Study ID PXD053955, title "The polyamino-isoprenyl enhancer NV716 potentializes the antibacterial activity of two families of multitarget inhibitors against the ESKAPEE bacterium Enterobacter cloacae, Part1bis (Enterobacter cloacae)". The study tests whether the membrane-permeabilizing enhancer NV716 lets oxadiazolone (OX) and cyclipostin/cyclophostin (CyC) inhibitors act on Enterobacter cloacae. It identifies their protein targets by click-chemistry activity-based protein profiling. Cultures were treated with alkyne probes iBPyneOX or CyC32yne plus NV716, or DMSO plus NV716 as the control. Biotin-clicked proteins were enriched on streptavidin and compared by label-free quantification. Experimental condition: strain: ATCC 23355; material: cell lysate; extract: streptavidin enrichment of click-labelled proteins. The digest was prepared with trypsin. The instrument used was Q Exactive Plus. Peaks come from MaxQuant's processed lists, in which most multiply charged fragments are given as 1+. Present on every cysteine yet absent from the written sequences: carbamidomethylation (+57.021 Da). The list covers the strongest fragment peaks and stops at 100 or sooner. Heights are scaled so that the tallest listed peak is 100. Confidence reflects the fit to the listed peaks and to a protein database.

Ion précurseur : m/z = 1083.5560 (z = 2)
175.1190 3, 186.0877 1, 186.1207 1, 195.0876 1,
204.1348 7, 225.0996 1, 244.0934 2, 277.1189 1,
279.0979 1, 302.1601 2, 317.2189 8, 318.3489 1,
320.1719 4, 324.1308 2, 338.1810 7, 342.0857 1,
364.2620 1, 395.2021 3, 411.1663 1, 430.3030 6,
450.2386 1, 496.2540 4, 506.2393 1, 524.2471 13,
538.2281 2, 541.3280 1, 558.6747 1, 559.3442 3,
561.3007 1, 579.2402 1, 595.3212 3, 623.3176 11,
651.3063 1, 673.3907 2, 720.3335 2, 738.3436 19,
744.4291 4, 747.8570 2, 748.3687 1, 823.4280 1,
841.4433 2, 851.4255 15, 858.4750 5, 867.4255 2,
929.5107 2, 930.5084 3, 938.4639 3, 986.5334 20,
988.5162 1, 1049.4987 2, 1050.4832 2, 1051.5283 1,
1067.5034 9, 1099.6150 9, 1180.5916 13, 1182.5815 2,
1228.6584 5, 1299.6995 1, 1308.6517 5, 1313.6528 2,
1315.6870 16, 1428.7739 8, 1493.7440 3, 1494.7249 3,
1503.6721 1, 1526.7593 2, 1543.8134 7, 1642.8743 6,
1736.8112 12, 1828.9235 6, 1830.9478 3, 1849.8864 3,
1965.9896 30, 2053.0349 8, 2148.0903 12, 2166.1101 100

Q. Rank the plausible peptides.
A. ISHGEVDLSELGANANELLGK [0.99]

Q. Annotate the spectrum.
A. 186.0877 (int(AN)); 195.0876 (int(HG)); 204.1348 (y2); 225.0996 (int(SH)); 244.0934 (int(NE)); 317.2189 (y3); 320.1719 (b3-H2O); 324.1308 (int(HGE)); 338.1810 (b3); 395.2021 (b4); 411.1663 (int(SHGE)); 430.3030 (y4); 496.2540 (a5); 506.2393 (b5-H2O); 524.2471 (b5); 541.3280 (y5-H2O); 559.3442 (y5); 595.3212 (a6); 623.3176 (b6); 673.3907 (y6); 720.3335 (b7-H2O); 738.3436 (b7); 744.4291 (y7); 823.4280 (a8); 841.4433 (y8-NH3); 851.4255 (b8); 858.4750 (y8); 929.5107 (y9); 938.4639 (b9); 986.5334 (y10); 1049.4987 (b10-H2O); 1067.5034 (b10); 1099.6150 (y11); 1180.5916 (b11); 1228.6584 (y12); 1308.6517 (b13); 1315.6870 (y13); 1428.7739 (y14); 1493.7440 (b15); 1526.7593 (y15-NH3); 1543.8134 (y15); 1642.8743 (y16); 1736.8112 (b17); 1828.9235 (y18); 1849.8864 (b18); 1965.9896 (y19); 2053.0349 (y20); 2166.1101 (precursor)

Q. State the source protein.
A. Glutamine--fructose-6-phosphate aminotransferase [isomerizing] (glmS, A0A330GIN1), residues 272 to 292.